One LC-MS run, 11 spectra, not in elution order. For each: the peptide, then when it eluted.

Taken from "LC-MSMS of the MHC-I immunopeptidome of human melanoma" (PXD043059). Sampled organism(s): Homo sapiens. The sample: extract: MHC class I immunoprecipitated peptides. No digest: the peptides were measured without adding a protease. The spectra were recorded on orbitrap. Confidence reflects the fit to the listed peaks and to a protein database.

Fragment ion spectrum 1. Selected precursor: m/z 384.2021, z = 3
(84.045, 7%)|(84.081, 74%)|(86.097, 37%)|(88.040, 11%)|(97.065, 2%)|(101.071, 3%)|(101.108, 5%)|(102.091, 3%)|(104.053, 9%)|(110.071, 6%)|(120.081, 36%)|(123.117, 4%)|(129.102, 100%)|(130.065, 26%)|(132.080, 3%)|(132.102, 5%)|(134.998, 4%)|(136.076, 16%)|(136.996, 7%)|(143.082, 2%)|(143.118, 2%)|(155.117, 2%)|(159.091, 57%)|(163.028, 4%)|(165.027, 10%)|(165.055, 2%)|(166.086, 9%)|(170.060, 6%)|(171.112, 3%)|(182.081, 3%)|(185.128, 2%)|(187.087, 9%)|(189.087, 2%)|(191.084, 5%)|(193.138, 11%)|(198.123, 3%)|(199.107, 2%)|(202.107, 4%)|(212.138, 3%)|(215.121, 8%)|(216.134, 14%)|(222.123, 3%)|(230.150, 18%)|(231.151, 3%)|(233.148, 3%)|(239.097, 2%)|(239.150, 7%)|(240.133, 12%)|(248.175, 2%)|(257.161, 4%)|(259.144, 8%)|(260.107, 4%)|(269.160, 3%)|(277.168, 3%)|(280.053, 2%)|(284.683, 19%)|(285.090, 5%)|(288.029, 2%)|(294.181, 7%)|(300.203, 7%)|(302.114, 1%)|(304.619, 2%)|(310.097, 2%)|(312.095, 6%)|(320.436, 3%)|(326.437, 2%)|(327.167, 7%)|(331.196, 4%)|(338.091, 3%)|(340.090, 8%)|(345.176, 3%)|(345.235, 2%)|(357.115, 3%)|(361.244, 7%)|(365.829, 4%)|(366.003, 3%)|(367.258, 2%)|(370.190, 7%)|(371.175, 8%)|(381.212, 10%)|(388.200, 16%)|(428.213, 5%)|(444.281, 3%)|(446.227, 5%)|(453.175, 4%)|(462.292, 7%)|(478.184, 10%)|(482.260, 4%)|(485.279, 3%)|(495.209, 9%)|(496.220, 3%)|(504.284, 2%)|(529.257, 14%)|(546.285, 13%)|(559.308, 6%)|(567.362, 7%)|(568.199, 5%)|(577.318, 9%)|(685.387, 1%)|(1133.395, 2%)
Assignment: KQMWDTKTL (prob. 99%)
Marked peaks:
- 84.081: imm K-NH3
- 159.091: imm W
- 86.097: imm L/I
- 120.081: b2-H2O++
- 388.200: b3
- 240.133: b2-NH3
- 88.040: imm D
- 104.053: imm M
- 577.318: y5
- 371.175: b3-NH3
- 462.292: y4
- 361.244: y3
- 84.045: imm Q-NH3
- 239.150: b2-H2O
- 327.167: int DTK-H2O
- 370.190: b3-H2O
- 559.308: y5-H2O
- 446.227: int DTKT
- 101.108: a1
- 132.102: y1
- 331.196: int TKT
- 257.161: b2
- 345.176: int DTK
- 444.281: y4-H2O
- 233.148: y2
- 101.071: imm Q
tR = 55.0 min

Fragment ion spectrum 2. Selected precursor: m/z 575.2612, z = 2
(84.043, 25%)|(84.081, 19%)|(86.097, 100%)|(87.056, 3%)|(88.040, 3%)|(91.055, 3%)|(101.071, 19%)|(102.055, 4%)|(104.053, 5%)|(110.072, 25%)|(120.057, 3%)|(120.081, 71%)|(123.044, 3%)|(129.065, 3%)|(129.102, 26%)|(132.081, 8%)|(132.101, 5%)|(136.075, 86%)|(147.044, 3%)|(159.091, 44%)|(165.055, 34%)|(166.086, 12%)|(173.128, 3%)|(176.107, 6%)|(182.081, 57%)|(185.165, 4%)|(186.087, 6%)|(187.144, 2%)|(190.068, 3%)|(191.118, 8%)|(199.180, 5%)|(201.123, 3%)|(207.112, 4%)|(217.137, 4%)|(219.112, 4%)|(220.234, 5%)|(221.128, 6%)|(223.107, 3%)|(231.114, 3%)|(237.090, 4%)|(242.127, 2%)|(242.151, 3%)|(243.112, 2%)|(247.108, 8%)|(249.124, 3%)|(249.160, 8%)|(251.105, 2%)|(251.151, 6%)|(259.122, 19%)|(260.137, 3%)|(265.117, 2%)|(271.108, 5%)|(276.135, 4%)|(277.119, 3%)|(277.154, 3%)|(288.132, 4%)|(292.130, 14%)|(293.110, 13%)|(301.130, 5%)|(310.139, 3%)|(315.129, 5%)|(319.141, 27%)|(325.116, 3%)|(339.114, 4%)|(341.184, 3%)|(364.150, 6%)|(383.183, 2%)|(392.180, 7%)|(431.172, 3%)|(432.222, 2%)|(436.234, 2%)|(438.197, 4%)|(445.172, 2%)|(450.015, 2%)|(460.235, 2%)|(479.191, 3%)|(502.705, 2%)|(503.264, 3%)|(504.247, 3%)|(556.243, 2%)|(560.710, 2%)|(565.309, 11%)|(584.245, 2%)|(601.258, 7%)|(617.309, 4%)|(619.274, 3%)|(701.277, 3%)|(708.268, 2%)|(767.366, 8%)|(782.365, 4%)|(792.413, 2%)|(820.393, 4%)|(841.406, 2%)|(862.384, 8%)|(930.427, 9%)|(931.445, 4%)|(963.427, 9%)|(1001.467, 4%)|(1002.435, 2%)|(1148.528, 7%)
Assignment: WTNMNALHY (prob. 99%)
Marked peaks:
- 86.097: imm L/I
- 136.075: imm Y
- 182.081: y1
- 159.091: imm W
- 319.141: y2
- 110.072: imm H
- 963.427: y8
- 862.384: y7
- 186.087: int NA
- 251.151: int LH
- 301.130: y2-H2O
- 104.053: imm M
- 617.309: y5
- 288.132: b2
- 260.137: a2
- 701.277: b6-NH3
- 431.172: int NMNA
- 87.056: imm N
- 503.264: y4
- 432.222: y3
tR = 69.5 min

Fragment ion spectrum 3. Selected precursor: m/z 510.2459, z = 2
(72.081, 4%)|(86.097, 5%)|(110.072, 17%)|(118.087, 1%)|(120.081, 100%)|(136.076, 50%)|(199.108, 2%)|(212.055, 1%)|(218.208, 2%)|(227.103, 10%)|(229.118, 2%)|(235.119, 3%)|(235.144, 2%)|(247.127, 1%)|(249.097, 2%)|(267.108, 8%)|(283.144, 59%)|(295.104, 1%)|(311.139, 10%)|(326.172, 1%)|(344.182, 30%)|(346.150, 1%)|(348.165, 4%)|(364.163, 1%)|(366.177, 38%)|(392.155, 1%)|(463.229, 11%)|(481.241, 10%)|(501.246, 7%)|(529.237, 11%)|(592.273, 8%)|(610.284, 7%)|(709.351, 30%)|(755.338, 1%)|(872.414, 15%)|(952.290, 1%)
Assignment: FYVEHPEV (prob. 99%)
Marked peaks:
- 120.081: imm F
- 283.144: a2
- 136.076: imm Y
- 366.177: int VEH
- 709.351: y6
- 344.182: y3
- 110.072: imm H
- 872.414: y7
- 463.229: y4-H2O
- 529.237: int YVEH
- 227.103: int PE
- 481.241: y4
- 311.139: b2
- 267.108: int EH
- 592.273: y5-H2O
- 610.284: y5
- 501.246: p-H2O++
- 72.081: imm V
- 348.165: int VEH-H2O
- 235.119: int HP
- 229.118: y2-H2O
- 199.108: int PE-CO
- 249.097: int EH-H2O
- 364.163: int EHP
- 118.087: y1
- 326.172: y3-H2O
- 346.150: int EHP-H2O
- 247.127: y2
tR = 64.1 min

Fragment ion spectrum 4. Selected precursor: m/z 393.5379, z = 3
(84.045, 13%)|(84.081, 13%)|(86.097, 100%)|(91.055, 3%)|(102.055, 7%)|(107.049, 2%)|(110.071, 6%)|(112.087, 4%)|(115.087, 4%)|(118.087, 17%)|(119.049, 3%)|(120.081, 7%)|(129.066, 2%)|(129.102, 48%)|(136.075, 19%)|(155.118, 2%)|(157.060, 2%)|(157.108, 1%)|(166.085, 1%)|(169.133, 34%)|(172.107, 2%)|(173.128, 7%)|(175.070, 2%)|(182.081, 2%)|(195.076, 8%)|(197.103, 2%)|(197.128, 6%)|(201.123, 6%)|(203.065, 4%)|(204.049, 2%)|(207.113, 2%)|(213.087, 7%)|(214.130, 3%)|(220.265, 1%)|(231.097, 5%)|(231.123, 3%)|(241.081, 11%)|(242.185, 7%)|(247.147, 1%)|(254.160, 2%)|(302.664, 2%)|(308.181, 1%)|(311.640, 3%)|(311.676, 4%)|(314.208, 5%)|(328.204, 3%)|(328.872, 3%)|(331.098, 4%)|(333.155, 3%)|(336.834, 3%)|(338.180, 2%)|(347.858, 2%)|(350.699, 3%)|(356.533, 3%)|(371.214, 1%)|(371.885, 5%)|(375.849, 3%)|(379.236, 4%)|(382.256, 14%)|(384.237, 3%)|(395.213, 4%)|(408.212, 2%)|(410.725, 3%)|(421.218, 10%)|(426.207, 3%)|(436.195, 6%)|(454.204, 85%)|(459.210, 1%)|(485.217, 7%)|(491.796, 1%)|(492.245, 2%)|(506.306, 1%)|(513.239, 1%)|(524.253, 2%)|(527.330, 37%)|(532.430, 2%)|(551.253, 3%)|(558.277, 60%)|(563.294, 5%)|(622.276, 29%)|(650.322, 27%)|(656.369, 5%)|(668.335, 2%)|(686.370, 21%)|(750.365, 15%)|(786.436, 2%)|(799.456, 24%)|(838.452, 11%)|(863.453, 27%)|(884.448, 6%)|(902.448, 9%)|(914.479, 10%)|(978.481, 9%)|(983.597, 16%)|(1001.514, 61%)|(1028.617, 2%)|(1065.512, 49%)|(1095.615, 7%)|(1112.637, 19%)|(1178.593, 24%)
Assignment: LSDLKHM[Oxidation]RY (prob. 99%)
Marked peaks:
- 86.097: imm L/I
- 1001.514: y8-CH4SO
- 558.277: y4-CH4SO
- 1065.512: y8
- 622.276: y4
- 863.453: y6
- 799.456: y6-CH4SO
- 1178.593: p
- 686.370: y5-CH4SO
- 136.075: imm Y
- 750.365: y5
- 84.081: imm K-NH3
- 914.479: y7-CH4SO
- 421.218: b7++
- 978.481: y7
- 485.217: y3
- 173.128: a2
- 110.071: imm H
- 201.123: b2
- 112.087: imm R-NH3
- 311.640: y4++
- 338.180: y2
- 182.081: y1
- 524.253: y8-H2O++
tR = 31.1 min

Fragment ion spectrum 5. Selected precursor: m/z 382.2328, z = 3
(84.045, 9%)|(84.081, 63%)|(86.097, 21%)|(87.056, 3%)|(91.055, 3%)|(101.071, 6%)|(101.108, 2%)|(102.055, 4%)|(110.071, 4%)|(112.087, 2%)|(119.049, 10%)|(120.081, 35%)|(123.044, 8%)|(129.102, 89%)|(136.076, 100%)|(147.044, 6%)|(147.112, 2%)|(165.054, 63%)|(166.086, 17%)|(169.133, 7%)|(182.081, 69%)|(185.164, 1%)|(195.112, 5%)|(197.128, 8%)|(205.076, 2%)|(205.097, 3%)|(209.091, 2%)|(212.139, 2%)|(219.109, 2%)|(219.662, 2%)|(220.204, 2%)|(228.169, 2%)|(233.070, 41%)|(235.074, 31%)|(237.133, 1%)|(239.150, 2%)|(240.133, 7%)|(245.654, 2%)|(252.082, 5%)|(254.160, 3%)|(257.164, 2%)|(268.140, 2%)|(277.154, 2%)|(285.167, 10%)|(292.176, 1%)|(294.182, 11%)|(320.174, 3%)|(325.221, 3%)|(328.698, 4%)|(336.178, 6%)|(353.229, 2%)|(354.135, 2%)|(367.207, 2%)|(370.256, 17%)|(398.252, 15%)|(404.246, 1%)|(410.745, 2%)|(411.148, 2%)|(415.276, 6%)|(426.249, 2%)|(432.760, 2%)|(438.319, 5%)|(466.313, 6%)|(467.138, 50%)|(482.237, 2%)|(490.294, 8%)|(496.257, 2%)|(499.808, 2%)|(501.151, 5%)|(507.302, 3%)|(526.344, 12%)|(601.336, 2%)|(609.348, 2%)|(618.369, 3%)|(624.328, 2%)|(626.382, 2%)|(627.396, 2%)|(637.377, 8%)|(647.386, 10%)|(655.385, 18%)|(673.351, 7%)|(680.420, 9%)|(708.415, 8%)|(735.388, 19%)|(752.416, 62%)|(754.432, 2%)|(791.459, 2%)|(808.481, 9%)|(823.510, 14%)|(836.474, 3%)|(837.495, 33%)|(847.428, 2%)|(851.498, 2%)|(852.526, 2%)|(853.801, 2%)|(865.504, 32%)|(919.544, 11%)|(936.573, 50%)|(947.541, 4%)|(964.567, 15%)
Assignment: RQIKEPVKF (prob. 99%)
Marked peaks:
- 84.081: imm K-NH3
- 120.081: imm F
- 86.097: imm L/I
- 655.385: b5
- 370.256: a3
- 166.086: y1
- 398.252: b3
- 823.510: a7
- 526.344: b4
- 294.182: y2
- 285.167: b2
- 84.045: imm E-H2O
- 637.377: b5-H2O
- 490.294: y4
- 197.128: y3++
- 101.071: imm Q
- 102.055: imm E
- 627.396: a5
- 112.087: imm R-NH3
- 245.654: y4++
- 601.336: y5-H2O
- 851.498: b7
- 101.108: imm K
- 277.154: y2-NH3
- 268.140: b2-NH3
tR = 42.1 min

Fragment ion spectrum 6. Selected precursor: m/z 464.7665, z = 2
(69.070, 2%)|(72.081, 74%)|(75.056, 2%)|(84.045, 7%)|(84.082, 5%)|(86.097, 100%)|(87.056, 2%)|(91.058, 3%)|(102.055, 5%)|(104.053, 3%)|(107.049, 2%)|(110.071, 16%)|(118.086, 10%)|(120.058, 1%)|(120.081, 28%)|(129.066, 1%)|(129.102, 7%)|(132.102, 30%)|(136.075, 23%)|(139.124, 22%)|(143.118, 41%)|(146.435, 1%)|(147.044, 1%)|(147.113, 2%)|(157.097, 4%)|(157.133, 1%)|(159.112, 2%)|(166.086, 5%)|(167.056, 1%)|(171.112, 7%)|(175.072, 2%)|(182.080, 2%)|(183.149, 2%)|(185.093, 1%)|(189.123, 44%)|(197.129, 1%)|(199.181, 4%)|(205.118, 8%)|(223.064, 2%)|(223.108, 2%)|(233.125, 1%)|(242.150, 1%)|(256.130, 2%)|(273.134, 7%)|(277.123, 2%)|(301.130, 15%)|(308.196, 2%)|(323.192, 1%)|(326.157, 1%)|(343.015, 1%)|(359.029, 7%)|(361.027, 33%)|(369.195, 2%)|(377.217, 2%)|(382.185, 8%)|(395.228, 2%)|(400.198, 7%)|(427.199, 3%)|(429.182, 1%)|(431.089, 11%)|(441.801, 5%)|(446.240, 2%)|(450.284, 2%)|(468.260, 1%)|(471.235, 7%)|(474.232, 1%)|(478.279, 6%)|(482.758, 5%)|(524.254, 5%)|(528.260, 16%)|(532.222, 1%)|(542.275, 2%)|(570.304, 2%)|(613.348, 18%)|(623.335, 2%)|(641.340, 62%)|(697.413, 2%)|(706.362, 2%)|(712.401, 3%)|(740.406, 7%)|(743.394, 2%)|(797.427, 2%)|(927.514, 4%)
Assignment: HYVAGLVGI (prob. 99%)
Marked peaks:
- 86.097: imm L/I
- 72.081: imm V
- 641.340: b6
- 189.123: y2
- 132.102: y1
- 136.075: imm Y
- 613.348: a6
- 110.071: imm H
- 528.260: b5
- 301.130: b2
- 382.185: b3-H2O
- 273.134: a2
- 400.198: b3
- 129.102: int VG-CO
- 171.112: y2-H2O
- 471.235: b4
- 740.406: b7
- 157.097: int VG
- 797.427: b8
- 623.335: b6-H2O
- 129.066: int AG
- 242.150: int AGL
tR = 78.2 min

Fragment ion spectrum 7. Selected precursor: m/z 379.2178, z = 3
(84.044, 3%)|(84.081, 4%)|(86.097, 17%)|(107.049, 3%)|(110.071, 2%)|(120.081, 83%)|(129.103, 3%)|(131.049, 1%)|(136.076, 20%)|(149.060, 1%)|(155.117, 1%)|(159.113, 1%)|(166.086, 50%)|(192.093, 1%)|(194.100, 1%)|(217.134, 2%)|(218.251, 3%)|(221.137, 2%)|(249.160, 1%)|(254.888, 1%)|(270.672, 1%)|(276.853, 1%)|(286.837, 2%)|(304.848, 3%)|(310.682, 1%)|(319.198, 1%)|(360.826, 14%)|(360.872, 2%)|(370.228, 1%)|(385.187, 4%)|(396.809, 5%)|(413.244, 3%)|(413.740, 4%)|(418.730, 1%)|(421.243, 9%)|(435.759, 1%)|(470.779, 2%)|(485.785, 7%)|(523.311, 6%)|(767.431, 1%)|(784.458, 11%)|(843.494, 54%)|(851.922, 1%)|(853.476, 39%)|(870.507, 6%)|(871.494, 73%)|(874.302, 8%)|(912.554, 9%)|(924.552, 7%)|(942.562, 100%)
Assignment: RQRVPFSVF (prob. 99%)
Marked peaks:
- 120.081: imm F
- 871.494: b7
- 843.494: a7
- 166.086: y1
- 853.476: b7-H2O
- 784.458: b6
- 485.785: b8++
- 523.311: b4-NH3
- 84.044: imm Q-NH3
- 221.137: b3++
- 270.672: b4++
- 767.431: b6-NH3
- 319.198: b5++
- 310.682: b5-NH3++
tR = 74.8 min

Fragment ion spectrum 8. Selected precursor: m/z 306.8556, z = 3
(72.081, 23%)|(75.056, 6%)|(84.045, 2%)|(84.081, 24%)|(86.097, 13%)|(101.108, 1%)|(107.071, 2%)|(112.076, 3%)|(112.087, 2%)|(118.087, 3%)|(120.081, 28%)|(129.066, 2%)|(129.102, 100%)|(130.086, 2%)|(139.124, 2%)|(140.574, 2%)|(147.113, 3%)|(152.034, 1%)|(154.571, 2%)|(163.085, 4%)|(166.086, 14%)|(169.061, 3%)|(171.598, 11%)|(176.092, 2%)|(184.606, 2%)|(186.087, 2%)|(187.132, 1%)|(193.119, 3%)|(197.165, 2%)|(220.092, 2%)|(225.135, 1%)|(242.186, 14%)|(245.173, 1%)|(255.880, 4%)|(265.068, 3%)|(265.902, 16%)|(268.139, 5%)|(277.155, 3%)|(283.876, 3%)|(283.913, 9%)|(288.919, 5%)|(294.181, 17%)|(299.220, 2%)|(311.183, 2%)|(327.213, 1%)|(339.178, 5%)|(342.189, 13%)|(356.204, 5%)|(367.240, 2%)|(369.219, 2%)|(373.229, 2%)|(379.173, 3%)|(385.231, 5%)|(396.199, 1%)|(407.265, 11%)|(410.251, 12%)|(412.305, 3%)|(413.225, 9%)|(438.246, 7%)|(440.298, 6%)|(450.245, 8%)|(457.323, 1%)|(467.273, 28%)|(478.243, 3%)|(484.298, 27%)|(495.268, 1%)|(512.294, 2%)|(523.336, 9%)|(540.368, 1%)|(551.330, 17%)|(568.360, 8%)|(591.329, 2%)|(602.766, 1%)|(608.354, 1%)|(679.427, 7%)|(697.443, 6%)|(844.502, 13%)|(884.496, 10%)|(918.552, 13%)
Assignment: GQRAVLKF (prob. 99%)
Marked peaks:
- 120.081: imm F
- 484.298: a5
- 84.081: imm K-NH3
- 72.081: imm V
- 294.181: y2
- 166.086: y1
- 86.097: imm L/I
- 342.189: b3
- 918.552: p
- 844.502: y7-NH3
- 171.598: b3++
- 407.265: y3
- 413.225: b4
- 440.298: int RAVL
- 356.204: int QRA
- 385.231: a4
- 163.085: b3-NH3++
- 169.061: b2-NH3
- 277.155: y2-NH3
- 112.087: imm R-NH3
- 84.045: imm Q-NH3
- 367.240: y6++
- 186.087: b2
- 512.294: b5
- 101.108: imm K
- 495.268: b5-NH3
- 327.213: int RAV
- 608.354: b6-NH3
- 396.199: b4-NH3
tR = 51.5 min

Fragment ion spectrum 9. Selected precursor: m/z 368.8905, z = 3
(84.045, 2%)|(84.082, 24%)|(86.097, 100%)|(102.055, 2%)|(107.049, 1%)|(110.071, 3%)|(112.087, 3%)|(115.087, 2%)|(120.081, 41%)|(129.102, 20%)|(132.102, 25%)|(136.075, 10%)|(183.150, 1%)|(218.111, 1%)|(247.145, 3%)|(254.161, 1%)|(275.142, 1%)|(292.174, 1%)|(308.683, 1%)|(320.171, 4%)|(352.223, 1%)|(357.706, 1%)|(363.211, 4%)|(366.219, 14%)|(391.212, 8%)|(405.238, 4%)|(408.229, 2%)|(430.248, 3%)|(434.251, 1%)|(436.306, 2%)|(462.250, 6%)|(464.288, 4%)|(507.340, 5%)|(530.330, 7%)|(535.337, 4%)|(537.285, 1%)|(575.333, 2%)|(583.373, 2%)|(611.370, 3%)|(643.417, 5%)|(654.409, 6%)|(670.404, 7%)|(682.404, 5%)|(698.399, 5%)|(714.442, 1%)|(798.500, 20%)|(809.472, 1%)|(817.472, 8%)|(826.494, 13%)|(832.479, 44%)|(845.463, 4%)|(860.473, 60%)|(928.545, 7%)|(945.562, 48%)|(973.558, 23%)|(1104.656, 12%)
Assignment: RYAALRELI (prob. 99%)
Marked peaks:
- 86.097: imm L/I
- 860.473: b7
- 945.562: a8
- 832.479: a7
- 132.102: y1
- 973.558: b8
- 366.219: b6++
- 1104.656: p
- 136.075: imm Y
- 391.212: b3
- 530.330: y4
- 462.250: b4
- 643.417: y5
- 363.211: p-NH3+++
- 320.171: b2
- 112.087: imm R-NH3
- 84.045: imm E-H2O
- 575.333: b5
- 102.055: imm E
- 357.706: b6-NH3++
- 292.174: a2
- 434.251: a4
- 714.442: y6
tR = 69.2 min

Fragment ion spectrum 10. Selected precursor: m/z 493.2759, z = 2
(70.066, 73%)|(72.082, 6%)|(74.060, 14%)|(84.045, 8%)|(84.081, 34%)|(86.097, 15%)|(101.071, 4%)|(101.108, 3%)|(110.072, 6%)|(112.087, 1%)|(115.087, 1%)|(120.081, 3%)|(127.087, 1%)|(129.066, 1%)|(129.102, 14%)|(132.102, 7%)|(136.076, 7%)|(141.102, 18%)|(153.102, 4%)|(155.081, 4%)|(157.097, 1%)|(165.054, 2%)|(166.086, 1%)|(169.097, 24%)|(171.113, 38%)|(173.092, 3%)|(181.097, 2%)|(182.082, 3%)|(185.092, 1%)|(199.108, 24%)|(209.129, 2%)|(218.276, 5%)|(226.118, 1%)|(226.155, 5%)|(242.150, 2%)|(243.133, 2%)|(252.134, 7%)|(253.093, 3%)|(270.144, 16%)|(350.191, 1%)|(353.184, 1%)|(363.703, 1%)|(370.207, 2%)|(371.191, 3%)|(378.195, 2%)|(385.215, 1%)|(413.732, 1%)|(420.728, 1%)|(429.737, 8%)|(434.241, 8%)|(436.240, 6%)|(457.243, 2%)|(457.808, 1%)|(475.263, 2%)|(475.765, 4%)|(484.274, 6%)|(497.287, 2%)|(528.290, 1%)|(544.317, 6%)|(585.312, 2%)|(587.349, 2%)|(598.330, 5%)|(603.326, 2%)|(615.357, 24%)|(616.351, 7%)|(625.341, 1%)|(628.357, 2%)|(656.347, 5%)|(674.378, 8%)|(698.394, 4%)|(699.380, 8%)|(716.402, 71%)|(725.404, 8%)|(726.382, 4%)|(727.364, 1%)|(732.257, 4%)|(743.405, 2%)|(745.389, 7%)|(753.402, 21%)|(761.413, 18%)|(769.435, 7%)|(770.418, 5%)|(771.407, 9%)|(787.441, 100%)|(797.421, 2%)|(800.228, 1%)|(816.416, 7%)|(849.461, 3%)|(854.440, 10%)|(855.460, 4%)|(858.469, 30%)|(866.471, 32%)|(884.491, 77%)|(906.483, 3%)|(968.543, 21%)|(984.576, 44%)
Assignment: TPATARQQI (prob. 99%)
Marked peaks:
- 787.441: y7
- 884.491: y8
- 70.066: imm P
- 716.402: y6
- 171.113: a2
- 866.471: y8-H2O
- 199.108: b2
- 615.357: y5
- 169.097: int PA
- 141.102: int PA-CO
- 270.144: b3
- 86.097: imm L/I
- 74.060: a1
- 854.440: b8
- 84.045: imm Q-NH3
- 434.241: y8-NH3++
- 699.380: y6-NH3
- 252.134: b3-H2O
- 132.102: y1
- 769.435: y7-H2O
- 484.274: p-H2O++
- 544.317: y4
- 770.418: y7-NH3
- 598.330: b6
- 155.081: int AT-H2O
- 726.382: b7
- 698.394: y6-H2O
- 101.071: imm Q
- 371.191: b4
- 173.092: int AT
- 242.150: a3
- 243.133: y2-NH3
- 370.207: y3-H2O
- 181.097: b2-H2O
- 112.087: imm R-NH3
- 353.184: b4-H2O
- 625.341: int PATARQ
- 363.703: b7++
- 385.215: y7-H2O++
- 350.191: y6-NH3++
tR = 33.0 min

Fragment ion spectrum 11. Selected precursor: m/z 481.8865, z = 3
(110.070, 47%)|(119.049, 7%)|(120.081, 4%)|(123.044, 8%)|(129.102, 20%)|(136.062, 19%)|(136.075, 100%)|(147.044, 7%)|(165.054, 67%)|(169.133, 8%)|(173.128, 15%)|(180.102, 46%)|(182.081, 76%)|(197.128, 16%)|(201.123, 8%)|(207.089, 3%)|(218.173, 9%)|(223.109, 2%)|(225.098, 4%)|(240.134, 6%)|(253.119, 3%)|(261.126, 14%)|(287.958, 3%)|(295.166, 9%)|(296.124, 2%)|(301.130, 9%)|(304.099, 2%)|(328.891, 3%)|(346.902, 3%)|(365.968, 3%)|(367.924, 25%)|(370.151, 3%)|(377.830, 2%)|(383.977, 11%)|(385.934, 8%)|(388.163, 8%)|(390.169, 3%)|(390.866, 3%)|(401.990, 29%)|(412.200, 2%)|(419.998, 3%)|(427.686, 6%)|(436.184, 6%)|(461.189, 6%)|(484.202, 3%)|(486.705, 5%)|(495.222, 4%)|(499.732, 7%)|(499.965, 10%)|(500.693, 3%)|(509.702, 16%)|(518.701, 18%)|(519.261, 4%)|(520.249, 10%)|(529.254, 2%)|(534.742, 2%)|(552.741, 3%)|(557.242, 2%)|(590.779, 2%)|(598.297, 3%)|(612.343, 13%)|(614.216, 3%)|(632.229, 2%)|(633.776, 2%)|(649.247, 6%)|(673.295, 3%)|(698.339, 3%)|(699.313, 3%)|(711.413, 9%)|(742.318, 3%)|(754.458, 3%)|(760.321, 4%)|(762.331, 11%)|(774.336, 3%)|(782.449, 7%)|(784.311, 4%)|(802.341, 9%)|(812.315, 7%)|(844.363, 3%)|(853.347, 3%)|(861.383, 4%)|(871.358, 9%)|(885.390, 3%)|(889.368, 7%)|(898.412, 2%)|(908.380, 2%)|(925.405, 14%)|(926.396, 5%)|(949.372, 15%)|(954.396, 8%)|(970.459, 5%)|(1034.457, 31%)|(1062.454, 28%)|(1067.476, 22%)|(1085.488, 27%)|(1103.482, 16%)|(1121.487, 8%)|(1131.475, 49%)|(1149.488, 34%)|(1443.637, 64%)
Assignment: LM[Oxidation]EKEDYHSLY (prob. 99%)
Marked peaks:
- 136.075: imm Y
- 182.081: y1
- 1443.637: p
- 1131.475: b9-H2O
- 110.070: imm H
- 1149.488: b9
- 1034.457: a8
- 1062.454: b8
- 1085.488: b9-CH4SO
- 197.128: b2-CH4SO
- 925.405: b7
- 261.126: b2
- 762.331: b6
- 295.166: y2
- 1121.487: a9
- 388.163: int YHS
- 926.396: y7
- 519.261: y4
- 370.151: int YHS-H2O
- 390.169: b3
- 698.339: b6-CH4SO
- 908.380: b7-NH3
tR = 50.9 min